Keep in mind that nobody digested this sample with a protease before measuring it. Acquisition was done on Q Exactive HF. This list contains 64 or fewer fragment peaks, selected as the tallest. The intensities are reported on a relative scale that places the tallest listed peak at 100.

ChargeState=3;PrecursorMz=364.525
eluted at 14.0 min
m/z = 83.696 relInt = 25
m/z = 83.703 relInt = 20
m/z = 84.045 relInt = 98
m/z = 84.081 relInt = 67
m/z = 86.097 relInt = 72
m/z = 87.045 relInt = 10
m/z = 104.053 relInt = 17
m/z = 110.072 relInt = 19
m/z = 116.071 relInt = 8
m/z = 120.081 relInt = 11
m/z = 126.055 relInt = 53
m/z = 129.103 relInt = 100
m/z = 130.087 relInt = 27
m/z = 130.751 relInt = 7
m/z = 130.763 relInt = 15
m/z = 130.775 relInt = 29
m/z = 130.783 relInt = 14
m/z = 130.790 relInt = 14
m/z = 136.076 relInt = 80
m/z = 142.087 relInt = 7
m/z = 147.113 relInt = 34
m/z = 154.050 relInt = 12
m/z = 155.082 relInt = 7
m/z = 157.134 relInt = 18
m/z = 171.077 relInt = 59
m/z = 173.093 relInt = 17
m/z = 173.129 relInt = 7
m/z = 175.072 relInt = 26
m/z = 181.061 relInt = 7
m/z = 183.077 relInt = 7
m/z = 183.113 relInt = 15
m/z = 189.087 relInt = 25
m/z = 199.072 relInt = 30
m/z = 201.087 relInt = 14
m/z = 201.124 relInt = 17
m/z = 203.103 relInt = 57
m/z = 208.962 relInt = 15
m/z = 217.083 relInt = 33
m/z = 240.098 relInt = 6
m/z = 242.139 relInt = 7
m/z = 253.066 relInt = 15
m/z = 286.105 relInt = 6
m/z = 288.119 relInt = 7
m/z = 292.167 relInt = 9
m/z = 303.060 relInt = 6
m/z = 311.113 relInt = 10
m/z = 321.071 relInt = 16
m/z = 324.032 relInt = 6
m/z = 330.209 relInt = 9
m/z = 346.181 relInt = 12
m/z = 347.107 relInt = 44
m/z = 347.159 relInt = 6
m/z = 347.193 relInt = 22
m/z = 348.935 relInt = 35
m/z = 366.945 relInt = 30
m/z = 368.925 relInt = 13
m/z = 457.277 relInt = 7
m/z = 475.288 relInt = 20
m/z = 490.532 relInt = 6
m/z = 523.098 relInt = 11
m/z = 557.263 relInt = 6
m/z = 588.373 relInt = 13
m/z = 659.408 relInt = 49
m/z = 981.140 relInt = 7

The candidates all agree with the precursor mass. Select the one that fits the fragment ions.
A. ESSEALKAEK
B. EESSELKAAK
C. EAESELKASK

A, i.e. ESSEALKAEK. b and y ions that find a matching peak: 7 for A, 3 for B and 2 for C.

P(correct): 99%
Interpreted peaks: 84.045 E-H2O immonium, 84.081 K-NH3 immonium, 86.097 L/I immonium, 129.103 y1-H2O+, 130.087 y1-NH3+, 147.113 y1+, 189.087 a2+, 199.072 b2-H2O+, 217.083 b2+, 286.105 b3-H2O+, 288.119 internal-SEA, 330.209 y6++, 347.193 y3+, 457.277 y4-H2O+, 475.288 y4+, 588.373 y5+, 659.408 y6+